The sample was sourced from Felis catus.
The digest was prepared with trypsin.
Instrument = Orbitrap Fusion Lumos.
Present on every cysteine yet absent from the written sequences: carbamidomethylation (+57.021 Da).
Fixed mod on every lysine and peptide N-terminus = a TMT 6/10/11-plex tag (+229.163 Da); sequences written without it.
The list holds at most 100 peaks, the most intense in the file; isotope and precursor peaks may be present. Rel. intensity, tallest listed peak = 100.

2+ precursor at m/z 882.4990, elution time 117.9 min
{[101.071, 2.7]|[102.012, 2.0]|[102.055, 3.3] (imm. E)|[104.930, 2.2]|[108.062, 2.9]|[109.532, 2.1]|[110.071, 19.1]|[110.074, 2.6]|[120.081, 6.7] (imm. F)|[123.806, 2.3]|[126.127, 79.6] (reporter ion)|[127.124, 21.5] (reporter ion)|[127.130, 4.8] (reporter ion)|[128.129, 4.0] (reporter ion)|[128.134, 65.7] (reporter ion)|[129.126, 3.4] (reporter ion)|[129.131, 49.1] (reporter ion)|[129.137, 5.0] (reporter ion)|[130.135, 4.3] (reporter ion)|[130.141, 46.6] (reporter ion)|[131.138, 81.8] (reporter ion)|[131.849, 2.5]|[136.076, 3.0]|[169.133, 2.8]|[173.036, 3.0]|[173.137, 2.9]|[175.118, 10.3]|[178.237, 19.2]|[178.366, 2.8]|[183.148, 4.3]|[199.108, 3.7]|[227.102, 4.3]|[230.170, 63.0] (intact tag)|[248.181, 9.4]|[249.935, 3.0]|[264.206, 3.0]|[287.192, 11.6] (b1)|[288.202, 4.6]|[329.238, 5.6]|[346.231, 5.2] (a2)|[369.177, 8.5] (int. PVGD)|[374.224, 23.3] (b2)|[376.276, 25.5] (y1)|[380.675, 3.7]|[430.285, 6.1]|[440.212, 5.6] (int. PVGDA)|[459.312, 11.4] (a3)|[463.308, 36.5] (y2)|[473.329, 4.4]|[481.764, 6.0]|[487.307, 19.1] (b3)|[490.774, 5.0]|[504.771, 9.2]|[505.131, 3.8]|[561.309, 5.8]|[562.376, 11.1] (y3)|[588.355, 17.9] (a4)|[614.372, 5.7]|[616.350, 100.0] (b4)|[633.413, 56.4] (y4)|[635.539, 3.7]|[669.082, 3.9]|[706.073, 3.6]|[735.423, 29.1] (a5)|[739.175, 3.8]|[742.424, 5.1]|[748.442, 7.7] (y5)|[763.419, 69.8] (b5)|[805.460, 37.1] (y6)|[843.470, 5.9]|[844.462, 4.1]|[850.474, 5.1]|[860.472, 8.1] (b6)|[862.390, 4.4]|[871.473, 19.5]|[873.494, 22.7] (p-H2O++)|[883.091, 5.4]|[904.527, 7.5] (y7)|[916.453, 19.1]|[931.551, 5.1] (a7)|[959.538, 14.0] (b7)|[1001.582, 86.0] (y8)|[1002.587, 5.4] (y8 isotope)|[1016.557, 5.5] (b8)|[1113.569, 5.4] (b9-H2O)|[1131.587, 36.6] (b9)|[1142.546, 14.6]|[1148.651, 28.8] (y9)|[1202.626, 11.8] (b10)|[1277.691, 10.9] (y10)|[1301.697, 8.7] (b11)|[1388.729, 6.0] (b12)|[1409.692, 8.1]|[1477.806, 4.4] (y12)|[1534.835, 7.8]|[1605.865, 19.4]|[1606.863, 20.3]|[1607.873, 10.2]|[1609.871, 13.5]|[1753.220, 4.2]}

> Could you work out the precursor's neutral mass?
Take the m/z, subtract 1.00728, multiply what remains by 2, and you get 1762.983 Da.

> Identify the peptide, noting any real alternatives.
GSLEFPVGDAVSK
How sure: 0.99

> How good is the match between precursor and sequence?
Error in ppm: -2.1 (calculated m/z 882.5008).